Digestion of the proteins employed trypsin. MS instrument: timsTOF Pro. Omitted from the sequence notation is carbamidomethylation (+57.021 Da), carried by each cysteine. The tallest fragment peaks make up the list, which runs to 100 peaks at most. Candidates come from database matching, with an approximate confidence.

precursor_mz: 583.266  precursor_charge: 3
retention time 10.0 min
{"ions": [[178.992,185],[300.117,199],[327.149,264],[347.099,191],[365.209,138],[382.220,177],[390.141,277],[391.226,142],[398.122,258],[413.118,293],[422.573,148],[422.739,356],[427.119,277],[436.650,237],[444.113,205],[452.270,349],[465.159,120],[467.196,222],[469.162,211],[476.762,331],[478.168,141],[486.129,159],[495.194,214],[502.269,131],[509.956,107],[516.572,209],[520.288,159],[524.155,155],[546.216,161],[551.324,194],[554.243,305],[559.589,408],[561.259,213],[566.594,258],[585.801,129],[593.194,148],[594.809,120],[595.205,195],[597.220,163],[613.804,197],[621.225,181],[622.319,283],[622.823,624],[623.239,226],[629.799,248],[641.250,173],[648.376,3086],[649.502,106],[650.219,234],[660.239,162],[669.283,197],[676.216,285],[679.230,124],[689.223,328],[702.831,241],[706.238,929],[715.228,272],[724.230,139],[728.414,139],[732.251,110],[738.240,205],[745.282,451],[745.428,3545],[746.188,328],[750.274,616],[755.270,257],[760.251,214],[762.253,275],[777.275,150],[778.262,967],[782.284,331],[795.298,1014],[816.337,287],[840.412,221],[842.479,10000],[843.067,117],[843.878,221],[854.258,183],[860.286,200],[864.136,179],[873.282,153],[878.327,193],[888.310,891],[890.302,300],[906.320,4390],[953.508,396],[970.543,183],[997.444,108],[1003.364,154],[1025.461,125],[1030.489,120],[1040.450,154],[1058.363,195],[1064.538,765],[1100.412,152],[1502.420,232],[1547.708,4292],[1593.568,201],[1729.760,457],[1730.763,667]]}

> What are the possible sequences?
AEGSCSGEQPPPVAPHK, firm

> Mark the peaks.
502.269,int(PVAPH)
516.572,y15(3+)
551.324,y5
559.589,y16(3+)
613.804,y12-NH3(2+)
622.319,y12(2+)
648.376,y6
728.414,y7-NH3
745.428,y7
760.251,b8-H2O
778.262,b8
842.479,y8
878.327,a9
888.310,b9-H2O
906.320,b9
953.508,y9-NH3
970.543,y9
1003.364,b10
1100.412,b11
1547.708,y15